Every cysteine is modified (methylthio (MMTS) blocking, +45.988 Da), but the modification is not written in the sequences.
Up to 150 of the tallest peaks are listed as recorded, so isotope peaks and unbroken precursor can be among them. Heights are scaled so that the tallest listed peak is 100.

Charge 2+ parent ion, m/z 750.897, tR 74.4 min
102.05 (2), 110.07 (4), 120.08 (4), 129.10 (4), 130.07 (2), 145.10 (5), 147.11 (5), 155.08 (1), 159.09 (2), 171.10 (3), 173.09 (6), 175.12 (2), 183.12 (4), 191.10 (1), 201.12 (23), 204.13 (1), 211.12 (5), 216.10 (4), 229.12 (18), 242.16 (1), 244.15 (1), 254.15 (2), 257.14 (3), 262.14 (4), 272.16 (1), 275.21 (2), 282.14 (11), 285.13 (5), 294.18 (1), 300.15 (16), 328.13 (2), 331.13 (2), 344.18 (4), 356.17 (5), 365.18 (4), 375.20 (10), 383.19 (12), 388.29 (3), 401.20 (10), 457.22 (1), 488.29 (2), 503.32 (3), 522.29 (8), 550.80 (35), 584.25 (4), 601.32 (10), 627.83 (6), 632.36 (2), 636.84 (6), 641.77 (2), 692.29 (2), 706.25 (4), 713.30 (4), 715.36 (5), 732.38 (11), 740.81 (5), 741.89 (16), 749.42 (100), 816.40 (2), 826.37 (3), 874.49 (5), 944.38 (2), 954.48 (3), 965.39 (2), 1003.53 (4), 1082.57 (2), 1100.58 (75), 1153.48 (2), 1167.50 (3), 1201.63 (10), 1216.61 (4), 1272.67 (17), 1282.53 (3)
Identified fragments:
102.05 a1
145.10 int(AT-CO)
147.11 y1
155.08 int(AT-H2O)
173.09 int(AT)
201.12 a2
229.12 b2
272.16 a3
275.21 y2
282.14 b3-H2O
300.15 b3
383.19 b4-H2O
388.29 y3
401.20 b4
503.32 y4
550.80 y9++
601.32 y10++
627.83 y11-H2O++
632.36 y5
636.84 y11++
713.30 int(PEELED)
741.89 precursor-H2O++
874.49 y7
1003.53 y8
1082.57 y9-H2O
1100.58 y9
1201.63 y10
1272.67 y11
Peptide call: EVATPEELEDLKK, probability 90%
Monoisotopic mass: 1499.7719 Da
Share of listed intensity explained: 55%
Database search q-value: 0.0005
Taxon: Heligmosomoides polygyrus
Order not shown by the fragments: E1-V2, E7-L8

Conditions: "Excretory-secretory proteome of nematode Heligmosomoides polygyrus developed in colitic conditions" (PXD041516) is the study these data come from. Sampled organism(s): Heligmosomoides polygyrus bakeri. Recorded for this sample: material: excretory-secretory products; time: L4 stage (6 days post infection). Peptides were produced with trypsin as the protease. What were the spectra measured on? LTQ Orbitrap Elite.